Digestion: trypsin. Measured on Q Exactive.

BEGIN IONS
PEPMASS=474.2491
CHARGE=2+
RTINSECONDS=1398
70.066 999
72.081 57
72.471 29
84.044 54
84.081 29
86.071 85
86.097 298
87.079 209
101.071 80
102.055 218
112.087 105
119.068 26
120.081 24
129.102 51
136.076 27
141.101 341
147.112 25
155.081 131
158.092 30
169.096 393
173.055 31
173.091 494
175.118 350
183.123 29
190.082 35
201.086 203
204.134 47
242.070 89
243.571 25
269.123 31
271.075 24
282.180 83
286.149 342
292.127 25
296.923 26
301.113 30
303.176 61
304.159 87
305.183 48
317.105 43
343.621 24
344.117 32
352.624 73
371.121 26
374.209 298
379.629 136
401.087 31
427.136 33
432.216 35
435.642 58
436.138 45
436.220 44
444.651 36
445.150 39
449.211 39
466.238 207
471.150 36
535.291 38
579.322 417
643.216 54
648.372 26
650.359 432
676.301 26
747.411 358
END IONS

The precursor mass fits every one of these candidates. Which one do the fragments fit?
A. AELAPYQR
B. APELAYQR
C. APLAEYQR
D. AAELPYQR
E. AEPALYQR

E = AEPALYQR.

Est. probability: 0.99
Explained peaks: 175.12 y1, 303.18 y2, 466.24 y3, 579.32 y4, 650.36 y5, 747.41 y6, 374.21 y6(2+), 201.09 b2, 158.09 y1-NH3, 286.15 y2-NH3, 449.21 y3-NH3, 173.09 a2, 141.10 internal-PA-CO, 169.10 internal-PA, 282.18 internal-PAL, 292.13 internal-YQ, 70.07 imm(P), 84.04 imm(E-H2O), 86.10 imm(L/I), 101.07 imm(Q), 102.06 imm(E), 112.09 imm(R-NH3), 136.08 imm(Y)